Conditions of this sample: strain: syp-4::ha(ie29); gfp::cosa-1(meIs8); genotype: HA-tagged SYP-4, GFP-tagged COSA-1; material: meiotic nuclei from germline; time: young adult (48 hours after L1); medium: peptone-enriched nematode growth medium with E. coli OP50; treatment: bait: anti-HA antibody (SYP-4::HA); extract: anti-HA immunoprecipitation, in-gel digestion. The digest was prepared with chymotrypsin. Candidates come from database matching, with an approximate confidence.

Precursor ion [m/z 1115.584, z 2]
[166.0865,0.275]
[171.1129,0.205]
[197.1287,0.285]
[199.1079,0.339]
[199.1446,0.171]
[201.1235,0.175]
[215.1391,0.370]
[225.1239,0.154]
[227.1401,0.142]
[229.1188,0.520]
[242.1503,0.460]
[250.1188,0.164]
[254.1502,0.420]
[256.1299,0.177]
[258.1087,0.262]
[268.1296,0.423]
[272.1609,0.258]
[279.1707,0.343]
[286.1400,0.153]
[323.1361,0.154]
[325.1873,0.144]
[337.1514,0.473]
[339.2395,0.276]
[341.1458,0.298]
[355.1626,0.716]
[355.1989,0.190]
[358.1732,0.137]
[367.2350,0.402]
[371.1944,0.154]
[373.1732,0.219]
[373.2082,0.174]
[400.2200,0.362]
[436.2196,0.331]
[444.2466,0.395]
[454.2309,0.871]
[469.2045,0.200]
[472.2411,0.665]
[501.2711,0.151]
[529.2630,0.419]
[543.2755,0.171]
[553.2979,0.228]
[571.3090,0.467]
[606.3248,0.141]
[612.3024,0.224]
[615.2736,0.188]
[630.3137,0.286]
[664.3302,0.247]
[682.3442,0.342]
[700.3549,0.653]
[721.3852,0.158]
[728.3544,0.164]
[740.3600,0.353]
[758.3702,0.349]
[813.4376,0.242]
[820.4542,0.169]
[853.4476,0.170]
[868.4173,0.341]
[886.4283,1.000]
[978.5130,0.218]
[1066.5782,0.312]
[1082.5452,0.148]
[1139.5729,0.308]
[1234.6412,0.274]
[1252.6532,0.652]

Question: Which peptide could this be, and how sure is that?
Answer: {"SALQETQQPVGLPTSSVVEIF": "99%"}

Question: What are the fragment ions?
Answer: 166.09 = y1, 254.15 = b3-H2O, 268.13 = internal PTS-H2O, 272.16 = b3, 279.17 = y2, 286.14 = internal PTS, 325.19 = internal QPV, 358.17 = internal TQQ, 367.24 = internal PVGL, 371.19 = internal LQE, 373.17 = internal PTSS, 373.21 = internal SSVV, 400.22 = b4, 472.24 = internal LQET, 501.27 = a5, 529.26 = b5, 571.31 = internal PTSSVV, 612.30 = b6-H2O, 630.31 = b6, 740.36 = b7-H2O, 758.37 = b7, 868.42 = b8-H2O, 886.43 = b8, 978.51 = y9, 1082.55 = b10, 1139.57 = b11, 1234.64 = b12-H2O, 1252.65 = b12

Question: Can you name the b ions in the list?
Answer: b3, b4, b5, b6, b7, b8, b10, b11 and b12.

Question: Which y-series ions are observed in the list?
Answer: y1, y2 and y9.

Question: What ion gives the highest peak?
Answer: m/z: 886.4283 | Ion: b8 | Description: the first 8 residues (SALQETQQ), charge 1+

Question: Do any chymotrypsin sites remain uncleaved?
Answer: After L3; 1 in total.